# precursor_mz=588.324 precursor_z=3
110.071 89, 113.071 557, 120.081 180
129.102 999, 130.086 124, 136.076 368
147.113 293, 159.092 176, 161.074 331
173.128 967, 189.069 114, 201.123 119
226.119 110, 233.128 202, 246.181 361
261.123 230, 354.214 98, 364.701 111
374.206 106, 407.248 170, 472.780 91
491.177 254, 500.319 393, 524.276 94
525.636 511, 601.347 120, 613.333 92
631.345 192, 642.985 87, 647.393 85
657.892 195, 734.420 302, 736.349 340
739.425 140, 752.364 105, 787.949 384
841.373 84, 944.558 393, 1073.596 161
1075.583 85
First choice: GMPYLKEPLSFPQKK (prob. 99%)
Modifications: none; Chemical formula: C83H131N19O21S; Intensity explained: 57%; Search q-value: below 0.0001; Organism: Akkermansia muciniphila; Measured neutral mass: 1761.950 Da; Order not shown by the fragments: G1-M2, P8-L9, P12-K14
Assigned peaks:
* 120.081 = imm(F)
* 129.102 = y1-H2O
* 130.086 = y1-NH3
* 136.076 = imm(Y)
* 147.113 = y1
* 161.074 = a2
* 189.069 = b2
* 354.214 = int. PQK
* 374.206 = int. PYL
* 472.780 = y8(2+)
* 500.319 = y4
* 525.636 = y13(3+)
* 601.347 = y10(2+)
* 631.345 = int. PYLKE
* 647.393 = y5
* 657.892 = y11(2+)
* 734.420 = y6
* 739.425 = y12(2+)
* 787.949 = y13(2+)
* 944.558 = y8
* 1073.596 = y9

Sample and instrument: The origin of the sample is Akkermansia muciniphila ATCC BAA-835. Enzymatic digestion was performed using trypsin. MS instrument: Orbitrap Exploris 480 | fragmentation: HCD.